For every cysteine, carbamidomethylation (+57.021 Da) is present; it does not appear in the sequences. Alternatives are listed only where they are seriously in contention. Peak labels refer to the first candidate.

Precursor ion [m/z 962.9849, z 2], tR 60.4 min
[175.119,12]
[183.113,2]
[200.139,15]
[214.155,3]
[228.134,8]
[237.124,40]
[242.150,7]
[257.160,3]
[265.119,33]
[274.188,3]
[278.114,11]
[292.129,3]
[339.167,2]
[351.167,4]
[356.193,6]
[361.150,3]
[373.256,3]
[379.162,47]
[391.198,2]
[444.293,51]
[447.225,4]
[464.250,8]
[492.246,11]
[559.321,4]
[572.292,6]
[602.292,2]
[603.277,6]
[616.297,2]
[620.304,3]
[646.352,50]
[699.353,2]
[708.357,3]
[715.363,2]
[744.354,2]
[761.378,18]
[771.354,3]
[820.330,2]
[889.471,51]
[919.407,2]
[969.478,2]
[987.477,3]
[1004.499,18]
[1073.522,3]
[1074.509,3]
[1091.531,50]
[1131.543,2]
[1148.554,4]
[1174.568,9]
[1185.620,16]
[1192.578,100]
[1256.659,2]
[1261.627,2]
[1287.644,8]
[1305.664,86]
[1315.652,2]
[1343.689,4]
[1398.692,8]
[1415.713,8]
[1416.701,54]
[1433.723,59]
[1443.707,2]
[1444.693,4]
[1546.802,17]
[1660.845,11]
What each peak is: 1192.578 = y(11) | 1305.664 = y(12) | 1433.723 = y(13) | 1416.701 = y(13)-17 | 444.293 = y(4) | 889.471 = y(8) | 646.352 = y(6) | 1091.531 = y(10) | 379.162 = b(3) | 237.124 = a(2) | 265.119 = b(2) | 761.378 = y(7) | 1004.499 = y(9) | 1546.802 = y(14) | 200.139 = internal NI-28 | 175.119 = y(1) | 1660.845 = y(15) | 492.246 = b(4) | 278.114 = internal YN | 1174.568 = y(11)-18 | 464.250 = a(4) | 1415.713 = y(13)-18 | 1287.644 = y(12)-18 | 228.134 = internal NI | 242.150 = internal IQ | 356.193 = internal NIQ | 603.277 = b(5)-17 | 559.321 = y(5) | 351.167 = a(3) | 274.188 = y(2) | 987.477 = y(9)-17 | 257.160 = y(2)-17 | 708.357 = y(13)-18^2 | 620.304 = b(5) | 373.256 = y(3) | 361.150 = b(3)-18 | 1073.522 = y(10)-18 | 214.155 = internal IQ-28 | 1074.509 = y(10)-17 | 391.198 = internal YNI | 744.354 = y(7)-17 | 602.292 = b(5)-18
Call: TYNIQLTSDKDSDAVVR, probability 99%
Modified residues: none; Monoisotopic mass: 1923.9538 Da; Mass error: +0.8 ppm; Share of listed intensity explained: 91%; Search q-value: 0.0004; Protein match: Hemocyanin C-terminal domain-containing protein (g.40487, A0A1B6GPL6); Observed mass: 1923.955 Da; Residues whose order the peaks leave open: T1-Y2

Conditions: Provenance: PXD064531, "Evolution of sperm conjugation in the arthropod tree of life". Sample conditions: organism: Cuerna striata; material: spermatostyles (pooled from several males); extract: SDS-PAGE gel slice, in-gel tryptic digest; fraction: gel slice 2. Protease: trypsin. Acquired on Orbitrap Fusion Lumos.